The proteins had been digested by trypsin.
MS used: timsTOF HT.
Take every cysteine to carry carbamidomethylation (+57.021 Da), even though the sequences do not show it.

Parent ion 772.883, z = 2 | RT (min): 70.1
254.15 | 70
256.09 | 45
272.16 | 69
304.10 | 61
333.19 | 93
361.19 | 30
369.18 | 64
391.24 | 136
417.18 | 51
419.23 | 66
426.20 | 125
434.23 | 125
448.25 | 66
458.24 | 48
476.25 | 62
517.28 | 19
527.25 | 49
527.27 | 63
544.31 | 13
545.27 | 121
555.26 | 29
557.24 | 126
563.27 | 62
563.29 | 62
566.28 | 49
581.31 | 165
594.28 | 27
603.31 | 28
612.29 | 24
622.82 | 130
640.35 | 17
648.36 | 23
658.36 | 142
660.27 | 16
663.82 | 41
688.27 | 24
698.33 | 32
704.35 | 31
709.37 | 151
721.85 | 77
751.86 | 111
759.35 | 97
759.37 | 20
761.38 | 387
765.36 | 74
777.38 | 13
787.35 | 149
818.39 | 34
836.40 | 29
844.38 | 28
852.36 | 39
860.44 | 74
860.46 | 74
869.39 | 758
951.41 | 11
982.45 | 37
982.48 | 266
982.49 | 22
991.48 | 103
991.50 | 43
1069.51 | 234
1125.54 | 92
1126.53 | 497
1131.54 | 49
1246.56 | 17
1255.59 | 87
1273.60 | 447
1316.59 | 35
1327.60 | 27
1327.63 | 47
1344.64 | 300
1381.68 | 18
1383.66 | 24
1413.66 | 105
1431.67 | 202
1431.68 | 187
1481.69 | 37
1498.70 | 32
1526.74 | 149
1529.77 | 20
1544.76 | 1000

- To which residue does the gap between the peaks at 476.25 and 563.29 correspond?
  gap=87.04; residue=serine (S); residue mass=87.03

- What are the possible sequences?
  1. ISAFGSICQFTASR (prob. 99%)

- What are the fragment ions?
  254.15 → b(3)-H2O
272.16 → b(3)
333.19 → y(3)
391.24 → a(4)
419.23 → b(4)
426.20 → y(7)-H2O^2
434.23 → y(4)
448.25 → a(5)
458.24 → b(5)-H2O
476.25 → b(5)
545.27 → b(6)-H2O
555.26 → y(10)-NH3^2
563.29 → b(6)
581.31 → y(5)
658.36 → b(7)-H2O
663.82 → y(12)-H2O^2
709.37 → y(6)
818.39 → b(8)-H2O
836.40 → b(8)
852.36 → y(7)-NH3
869.39 → y(7)
982.48 → y(8)
1069.51 → y(9)
1126.53 → y(10)
1255.59 → y(11)-H2O
1273.60 → y(11)
1327.60 → y(12)-NH3
1344.64 → y(12)
1413.66 → y(13)-H2O
1431.67 → y(13)
1544.76 → precursor

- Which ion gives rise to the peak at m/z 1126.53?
  That peak, m/z 1126.53, is y(10): the last 10 residues (GSICQFTASR), charge 1+.

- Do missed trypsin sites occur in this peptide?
  Zero.

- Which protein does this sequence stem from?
  Tail fiber protein (A0A6M4B9N9, Pseudomonas phage), residues 4 to 17.

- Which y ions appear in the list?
  y3, y4, y5, y6, y7, y8, y9, y10, y11, y12 and y13.